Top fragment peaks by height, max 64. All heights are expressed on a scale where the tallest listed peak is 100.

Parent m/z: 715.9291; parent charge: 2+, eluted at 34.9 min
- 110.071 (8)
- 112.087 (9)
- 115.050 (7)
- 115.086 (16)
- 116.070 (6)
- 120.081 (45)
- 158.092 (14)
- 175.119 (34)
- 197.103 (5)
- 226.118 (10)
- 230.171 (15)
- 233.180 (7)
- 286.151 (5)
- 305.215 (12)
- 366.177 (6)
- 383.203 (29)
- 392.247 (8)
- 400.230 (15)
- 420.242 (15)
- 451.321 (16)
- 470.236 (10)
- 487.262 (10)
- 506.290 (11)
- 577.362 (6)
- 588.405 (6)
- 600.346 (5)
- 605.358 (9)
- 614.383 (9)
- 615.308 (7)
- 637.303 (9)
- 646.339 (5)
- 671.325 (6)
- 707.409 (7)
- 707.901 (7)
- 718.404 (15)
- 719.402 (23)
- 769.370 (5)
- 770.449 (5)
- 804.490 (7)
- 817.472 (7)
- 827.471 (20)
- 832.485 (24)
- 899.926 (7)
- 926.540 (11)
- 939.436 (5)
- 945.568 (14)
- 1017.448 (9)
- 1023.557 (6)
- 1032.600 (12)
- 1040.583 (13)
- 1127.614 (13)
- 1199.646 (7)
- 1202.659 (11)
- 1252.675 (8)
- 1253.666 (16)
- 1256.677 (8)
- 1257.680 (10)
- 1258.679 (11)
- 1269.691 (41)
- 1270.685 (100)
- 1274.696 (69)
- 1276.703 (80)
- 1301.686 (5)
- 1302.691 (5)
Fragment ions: 305.215 = whole tag; 392.247 = a1; 420.242 = b1; 451.321 = y1; 614.383 = y2; 707.409 = prec-NH3++; 718.404 = b4; 817.472 = b5
Proposed peptides:
1) (+304.21)-DIGQVYK(+304.21): 0.30
2) (+304.21)-DLLNGYK(+304.21): 0.10
More than one peptide fits the precursor and some of the fragments.
Measured neutral mass: 1429.844 Da

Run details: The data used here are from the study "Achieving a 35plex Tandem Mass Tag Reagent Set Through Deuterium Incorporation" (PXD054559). Taxon: Homo sapiens. Conditions of this sample: material: cells. Cleavage enzyme: trypsin. Fragmentation by HCD.